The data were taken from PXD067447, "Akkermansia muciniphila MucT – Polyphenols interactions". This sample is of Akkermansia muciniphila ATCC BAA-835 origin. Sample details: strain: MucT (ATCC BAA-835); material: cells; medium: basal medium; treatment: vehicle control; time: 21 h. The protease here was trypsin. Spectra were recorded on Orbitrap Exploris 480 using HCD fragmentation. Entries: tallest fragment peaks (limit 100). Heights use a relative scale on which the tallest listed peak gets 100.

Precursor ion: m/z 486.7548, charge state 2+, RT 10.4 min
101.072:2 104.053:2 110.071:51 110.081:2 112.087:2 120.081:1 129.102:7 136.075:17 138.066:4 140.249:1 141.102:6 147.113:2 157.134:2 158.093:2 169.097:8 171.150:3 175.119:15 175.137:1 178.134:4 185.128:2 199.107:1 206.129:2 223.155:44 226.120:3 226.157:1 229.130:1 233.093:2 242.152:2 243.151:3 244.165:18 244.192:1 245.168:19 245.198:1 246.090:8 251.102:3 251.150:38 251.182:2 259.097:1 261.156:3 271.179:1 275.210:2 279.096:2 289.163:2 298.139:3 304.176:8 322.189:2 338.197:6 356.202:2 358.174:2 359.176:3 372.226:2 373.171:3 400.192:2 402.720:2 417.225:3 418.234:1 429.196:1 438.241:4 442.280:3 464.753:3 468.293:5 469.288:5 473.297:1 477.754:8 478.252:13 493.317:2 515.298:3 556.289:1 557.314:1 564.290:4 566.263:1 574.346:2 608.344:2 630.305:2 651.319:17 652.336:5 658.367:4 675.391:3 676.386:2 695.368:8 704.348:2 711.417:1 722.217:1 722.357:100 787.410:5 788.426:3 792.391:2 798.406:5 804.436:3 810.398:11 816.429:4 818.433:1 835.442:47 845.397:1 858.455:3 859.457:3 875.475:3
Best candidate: HLASFQGGR (very high, 99%)
PTMs: none; Calculated monoisotopic mass: 971.4937 Da; Error: +1.4 ppm; Share of listed intensity explained: 56%; Bonds covered: 7 of 8; Source protein: Histidinol-phosphatase (Amuc_1427, B2UKX6); Organism: Akkermansia muciniphila
Matched peaks: y1 at 175.119 | y3 at 289.163 | y4 at 417.225 | y5 at 564.290 | y6 at 651.319 | y7 at 722.357 | y8 at 835.442 | b2 at 251.150 | b3 at 322.189 | b5 at 556.289 | y1-NH3 at 158.093 | y4-NH3 at 400.192 | y7-H2O at 704.348 | b3-H2O at 304.176 | a2 at 223.155 | p-H2O^2+ at 477.754 | LA-CO internal at 157.134 | LA internal at 185.128 | imm. Q at 101.072 | imm. H at 110.071 | imm. R-NH3 at 112.087 | imm. F at 120.081
Apparently also in the isolation window: YDSDAFKK, 2+, precursor 487.24. Ions: y1 at 147.113 | y2 at 275.210 | b2 at 279.096 | y4 at 493.317 | y5 at 608.344 | y6 at 695.368 | y7 at 810.398